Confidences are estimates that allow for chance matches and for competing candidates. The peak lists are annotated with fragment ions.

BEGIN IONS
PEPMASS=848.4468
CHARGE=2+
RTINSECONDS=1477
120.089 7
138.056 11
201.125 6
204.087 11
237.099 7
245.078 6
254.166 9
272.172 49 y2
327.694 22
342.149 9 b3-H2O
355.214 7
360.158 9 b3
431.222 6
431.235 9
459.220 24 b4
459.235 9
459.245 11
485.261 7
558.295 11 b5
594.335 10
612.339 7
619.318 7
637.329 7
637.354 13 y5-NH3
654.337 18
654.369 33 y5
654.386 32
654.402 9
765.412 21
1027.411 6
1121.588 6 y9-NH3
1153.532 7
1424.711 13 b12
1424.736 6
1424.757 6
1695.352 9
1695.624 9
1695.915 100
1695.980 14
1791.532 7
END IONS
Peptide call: [Gln->pyro-Glu]-QTFVVQLQDPREPR [fairly high, 90%]
Formula: C75H118N22O23; Precursor error: +3.0 ppm; Bond coverage: 5 of 13; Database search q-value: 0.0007; From protein: Cytokine receptor common subunit gamma (IL2RG, P31785); Residues: 126-139; Precursor neutral mass: 1694.879 Da

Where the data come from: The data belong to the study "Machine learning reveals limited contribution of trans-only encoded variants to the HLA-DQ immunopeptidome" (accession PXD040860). The analysed material came from Homo sapiens. Recorded for this sample: run type: fraction series; strain: IHW09084; material: HLA-homozygous B lymphoblastoid cells; medium: RPMI with 15% fetal bovine serum and sodium pyruvate; extract: HLA-DQ-bound peptides (SPVL3 antibody affinity eluate); fraction: RP-HPLC fraction 21. The peptides were measured without protease digestion. The instrument in this experiment was TripleTOF 5600.